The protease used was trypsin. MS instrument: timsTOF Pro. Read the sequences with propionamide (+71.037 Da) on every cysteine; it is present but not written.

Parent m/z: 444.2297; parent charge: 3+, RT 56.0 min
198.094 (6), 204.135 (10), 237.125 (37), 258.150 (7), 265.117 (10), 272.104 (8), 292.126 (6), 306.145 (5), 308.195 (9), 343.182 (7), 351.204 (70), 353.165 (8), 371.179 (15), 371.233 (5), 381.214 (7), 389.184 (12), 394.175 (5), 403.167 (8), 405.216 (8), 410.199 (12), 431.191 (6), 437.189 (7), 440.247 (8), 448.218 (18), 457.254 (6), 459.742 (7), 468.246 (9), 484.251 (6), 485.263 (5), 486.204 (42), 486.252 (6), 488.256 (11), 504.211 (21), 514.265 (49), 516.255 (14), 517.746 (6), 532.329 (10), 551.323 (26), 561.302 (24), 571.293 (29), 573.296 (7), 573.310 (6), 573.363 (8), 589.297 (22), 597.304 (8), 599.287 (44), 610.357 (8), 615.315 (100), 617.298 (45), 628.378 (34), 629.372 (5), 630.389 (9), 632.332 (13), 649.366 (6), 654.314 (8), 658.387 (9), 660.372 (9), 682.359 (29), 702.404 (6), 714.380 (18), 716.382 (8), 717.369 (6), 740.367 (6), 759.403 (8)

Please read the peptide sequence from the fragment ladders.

The precursor appears at m/z 444.2297 with charge 3+; its neutral mass is 1329.667 Da.

y ions: C-terminus first, starting mass water plus a proton (19.018):
y2 204.135: +185.117 = possibly G + K
y3 351.204: +147.069 = F
y4 514.265: +163.061 = Y
y5 615.315: +101.050 = T
y6 714.380: +99.065 = V
Delta mass, final y ion to intact peptide (MH+): 616.29 = unidentified residues

The b series is read from the N-terminus and starts from a proton (1.007):
b2 258.150: +257.143 = possibly E + K, or R + T
b3 389.184: +131.034 = M
b4 504.211: +115.027 = D
b5 617.298: +113.087 = L/I

Result: [257.143]MDLVTYF[185.117], incomplete where a mass is shown. Any L could be I.

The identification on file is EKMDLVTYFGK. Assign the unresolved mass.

Gap 257.143 -> EK (257.138)
Gap 185.117 -> GK (185.116)
Whole peptide: calculated 1329.664 Da, measured 1329.667.

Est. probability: 0.99
What each peak is:
- y5, 615.315
- y3, 351.204
- y4, 514.265
- b5, 617.298
- b5-H2O, 599.287
- b4-H2O, 486.204
- TY-CO internal, 237.125
- b4, 504.211
- y6, 714.380
- b3-H2O, 371.179
- b3, 389.184
- KMDL internal, 488.256
- TY internal, 265.117
- y2, 204.135
- y5-H2O, 597.304
- b2, 258.150